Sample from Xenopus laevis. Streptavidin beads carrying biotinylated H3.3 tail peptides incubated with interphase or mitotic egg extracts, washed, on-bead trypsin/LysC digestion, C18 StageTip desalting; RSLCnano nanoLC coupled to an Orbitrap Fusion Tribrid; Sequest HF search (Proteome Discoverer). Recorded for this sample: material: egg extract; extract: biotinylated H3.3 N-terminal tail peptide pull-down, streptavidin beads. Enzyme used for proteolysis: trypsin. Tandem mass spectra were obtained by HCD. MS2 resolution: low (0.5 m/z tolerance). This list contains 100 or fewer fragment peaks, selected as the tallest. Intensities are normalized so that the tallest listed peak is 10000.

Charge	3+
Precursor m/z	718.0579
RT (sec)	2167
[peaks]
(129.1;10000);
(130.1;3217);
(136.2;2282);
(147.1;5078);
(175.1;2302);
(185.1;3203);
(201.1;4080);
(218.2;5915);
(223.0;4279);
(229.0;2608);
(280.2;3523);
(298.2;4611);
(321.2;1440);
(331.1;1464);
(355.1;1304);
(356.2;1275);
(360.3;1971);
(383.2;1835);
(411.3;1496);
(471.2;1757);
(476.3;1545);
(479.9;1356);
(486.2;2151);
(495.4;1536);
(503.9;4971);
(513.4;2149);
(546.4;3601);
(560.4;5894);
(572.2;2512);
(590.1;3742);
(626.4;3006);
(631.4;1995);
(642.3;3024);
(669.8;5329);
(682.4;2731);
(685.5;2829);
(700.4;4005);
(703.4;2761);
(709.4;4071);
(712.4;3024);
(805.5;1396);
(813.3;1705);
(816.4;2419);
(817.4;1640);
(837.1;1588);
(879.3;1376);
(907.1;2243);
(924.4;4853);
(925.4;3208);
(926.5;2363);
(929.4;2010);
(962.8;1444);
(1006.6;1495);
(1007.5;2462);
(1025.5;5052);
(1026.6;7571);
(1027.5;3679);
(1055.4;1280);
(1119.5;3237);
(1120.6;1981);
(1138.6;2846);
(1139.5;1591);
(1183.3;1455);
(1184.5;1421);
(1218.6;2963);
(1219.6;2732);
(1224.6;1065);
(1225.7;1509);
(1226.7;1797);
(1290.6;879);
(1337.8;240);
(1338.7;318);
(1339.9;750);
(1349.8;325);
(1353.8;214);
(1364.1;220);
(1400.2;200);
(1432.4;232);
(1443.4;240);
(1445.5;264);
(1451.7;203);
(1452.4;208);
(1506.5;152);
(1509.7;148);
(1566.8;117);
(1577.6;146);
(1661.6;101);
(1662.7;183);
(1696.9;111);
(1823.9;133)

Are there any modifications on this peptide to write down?
No reportable modification.

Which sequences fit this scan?
VELKDQSKPTPLILDDQGR, 0.99

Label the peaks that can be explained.
175.1 [y1 +R]; 360.3 [y3 +QG]; 590.1 [y5 +DD]; 703.4 [y6 +L]; 816.4 [y7 +I]; 929.4 [y8 +L]; 1026.6 [y9 +P]; 1224.6 [y11 +PT]; 962.8 [y17^2]; 642.3 [y17^3]; 229.0 [b2 +VE]; 1025.5 [b9]; 513.4 [b9^2]; 572.2 [y5-H2O]; 1007.5 [b9-H2O]; 201.1 [a2]; 712.4 [p-H2O^3]; 817.4 [y7 M+1]; 1027.5 [y9 M+1]

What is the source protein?
U4/U6 small nuclear ribonucleoprotein Prp3 (prpf3.S, A0A8J1LLJ6), residues 242 to 260 (not unique: other genes encoding it, 2).